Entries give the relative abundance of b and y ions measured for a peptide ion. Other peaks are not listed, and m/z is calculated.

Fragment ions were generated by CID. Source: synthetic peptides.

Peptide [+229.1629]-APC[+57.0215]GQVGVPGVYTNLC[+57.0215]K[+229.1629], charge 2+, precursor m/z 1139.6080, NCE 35
mz 376.276, i 2, ion y(1)
mz 536.306, i 5, ion y(2)
mz 558.291, i 1, ion b(3)
mz 615.312, i 2, ion b(4)
mz 649.390, i 3, ion y(3)
mz 743.371, i 11, ion b(5)
mz 763.433, i 4, ion y(4)
mz 842.439, i 10, ion b(6)
mz 864.481, i 7, ion y(5)
mz 899.461, i 24, ion b(7)
mz 989.508, i 11, ion y(16)++
mz 998.529, i 59, ion b(8)
mz 1027.544, i 14, ion y(6)
mz 1095.582, i 2, ion b(9)
mz 1126.613, i 2, ion y(7)
mz 1152.603, i 1, ion b(10)
mz 1183.634, i 2, ion y(8)
mz 1251.672, i 5, ion b(11)
mz 1280.687, i 100, ion y(9)
mz 1379.755, i 3, ion y(10)
mz 1414.735, i 3, ion b(12)
mz 1436.777, i 18, ion y(11)
mz 1515.783, i 1, ion b(13)
mz 1535.845, i 5, ion y(12)
mz 1629.826, i 1, ion b(14)
mz 1720.925, i 1, ion y(14)
mz 1742.910, i 2, ion b(15)
mz 1902.940, i 1, ion b(16)
mz 1978.009, i 6, ion y(16)

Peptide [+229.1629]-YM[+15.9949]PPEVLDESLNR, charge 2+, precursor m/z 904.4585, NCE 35
mz 393.234, i 33, ion b(1)
mz 489.278, i 33, ion y(4)
mz 540.269, i 33, ion b(2)
mz 618.321, i 100, ion y(5)
mz 634.828, i 11, ion y(11)++
mz 863.417, i 33, ion b(5)
mz 945.500, i 11, ion y(8)
mz 1075.570, i 11, ion b(7)
mz 1190.596, i 56, ion b(8)
mz 1268.648, i 89, ion y(11)
mz 1319.639, i 11, ion b(9)

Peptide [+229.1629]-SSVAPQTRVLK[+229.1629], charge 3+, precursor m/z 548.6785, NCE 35
mz 188.642, i 1, ion y(1)++
mz 317.202, i 3, ion b(1)
mz 372.768, i 1, ion y(4)++
mz 376.276, i 21, ion y(1)
mz 404.234, i 3, ion b(2)
mz 423.292, i 3, ion y(5)++
mz 489.360, i 21, ion y(2)
mz 503.303, i 14, ion b(3)
mz 528.804, i 14, ion b(8)++
mz 535.848, i 46, ion y(7)++
mz 571.366, i 5, ion y(8)++
mz 574.340, i 31, ion b(4)
mz 578.338, i 4, ion b(9)++
mz 588.428, i 16, ion y(3)
mz 620.901, i 10, ion y(9)++
mz 634.880, i 11, ion b(10)++
mz 664.417, i 17, ion y(10)++
mz 744.529, i 100, ion y(4)
mz 799.451, i 5, ion b(6)
mz 900.499, i 1, ion b(7)
mz 1070.688, i 3, ion y(7)

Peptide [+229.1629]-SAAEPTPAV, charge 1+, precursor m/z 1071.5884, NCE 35
mz 317.202, i 3, ion b(1)
mz 388.239, i 11, ion b(2)
mz 459.276, i 22, ion b(3)
mz 484.277, i 4, ion y(5)
mz 588.319, i 100, ion b(4)
mz 685.372, i 11, ion b(5)
mz 755.393, i 1, ion y(8)
mz 786.419, i 61, ion b(6)
mz 883.472, i 1, ion b(7)
mz 954.509, i 30, ion b(8)

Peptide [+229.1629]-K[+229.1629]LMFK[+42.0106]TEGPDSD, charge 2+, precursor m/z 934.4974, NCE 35
mz 336.104, i 1, ion y(3)
mz 433.157, i 20, ion y(4)
mz 445.691, i 2, ion y(8)++
mz 490.178, i 61, ion y(5)
mz 519.225, i 10, ion y(9)++
mz 584.745, i 13, ion y(10)++
mz 587.428, i 34, ion b(1)
mz 619.221, i 21, ion y(6)
mz 625.391, i 28, ion b(6)++
mz 641.287, i 8, ion y(11)++
mz 689.912, i 100, ion b(7)++
mz 700.512, i 15, ion b(2)
mz 718.423, i 71, ion b(8)++
mz 720.268, i 51, ion y(7)
mz 766.949, i 100, ion b(9)++
mz 831.553, i 34, ion b(3)
mz 867.979, i 19, ion b(11)++
mz 890.374, i 32, ion y(8)
mz 978.621, i 24, ion b(4)
mz 1037.442, i 12, ion y(9)
mz 1148.727, i 79, ion b(5)
mz 1168.483, i 3, ion y(10)
mz 1249.774, i 35, ion b(6)
mz 1281.567, i 5, ion y(11)
mz 1378.817, i 51, ion b(7)
mz 1435.838, i 16, ion b(8)